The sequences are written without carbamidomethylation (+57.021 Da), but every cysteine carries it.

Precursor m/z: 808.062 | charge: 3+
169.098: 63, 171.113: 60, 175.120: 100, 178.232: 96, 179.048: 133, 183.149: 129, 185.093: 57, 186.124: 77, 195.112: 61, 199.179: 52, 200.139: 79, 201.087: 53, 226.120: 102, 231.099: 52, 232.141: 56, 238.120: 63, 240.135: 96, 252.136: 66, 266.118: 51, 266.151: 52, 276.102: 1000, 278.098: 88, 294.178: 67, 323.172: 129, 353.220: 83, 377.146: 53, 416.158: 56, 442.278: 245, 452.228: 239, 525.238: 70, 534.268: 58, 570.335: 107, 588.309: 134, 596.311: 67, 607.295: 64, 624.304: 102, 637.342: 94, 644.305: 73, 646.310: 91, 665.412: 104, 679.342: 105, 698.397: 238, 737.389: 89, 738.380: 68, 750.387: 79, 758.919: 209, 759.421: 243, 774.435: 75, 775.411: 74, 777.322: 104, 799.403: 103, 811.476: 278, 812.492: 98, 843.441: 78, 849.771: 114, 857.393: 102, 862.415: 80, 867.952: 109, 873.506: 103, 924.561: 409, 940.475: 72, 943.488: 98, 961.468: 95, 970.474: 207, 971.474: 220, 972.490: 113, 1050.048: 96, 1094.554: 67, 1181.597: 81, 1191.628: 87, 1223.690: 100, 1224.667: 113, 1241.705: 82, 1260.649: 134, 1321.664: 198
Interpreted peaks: 175.120 is y1; 232.141 is y2; 442.278 is y4; 570.335 is y5; 698.397 is y6; 811.476 is y7; 924.561 is y8; 774.435 is y14++; 171.113 is b2; 240.135 is b3-H3PO4; 353.220 is b4-H3PO4; 777.322 is b7-H3PO4; 775.411 is precursor-H3PO4+++; 525.238 is PGQQN internal
ID: VAS[Phospho]IQS[Phospho]EPGQQNVLLQQPLGR - high, 99%
Modified residues: phosphorylation on S3 and phosphorylation on S6
Elemental formula: C97H166N30O38P2
Calculated monoisotopic mass: 2421.1455 Da
Protein match: Protein unc-80 homolog (Unc80, Q8BLN6)
Observed mass: 2421.164 Da
Residues whose order the peaks leave open: V1-A2, S3-E7, P8-V13, P18-L19

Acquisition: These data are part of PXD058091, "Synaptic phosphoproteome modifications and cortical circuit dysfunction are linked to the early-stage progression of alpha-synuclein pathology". The sample originates from Mus musculus. Conditions of this sample: strain: C57; material: sensorimotor cortex homogenate; treatment: monomeric alpha-synuclein (control); time: 3 months post-injection; extract: phosphopeptide enrichment (PolyMAC). The proteins were cleaved with trypsin. MS/MS on Orbitrap Fusion Lumos, fragmentation by HCD.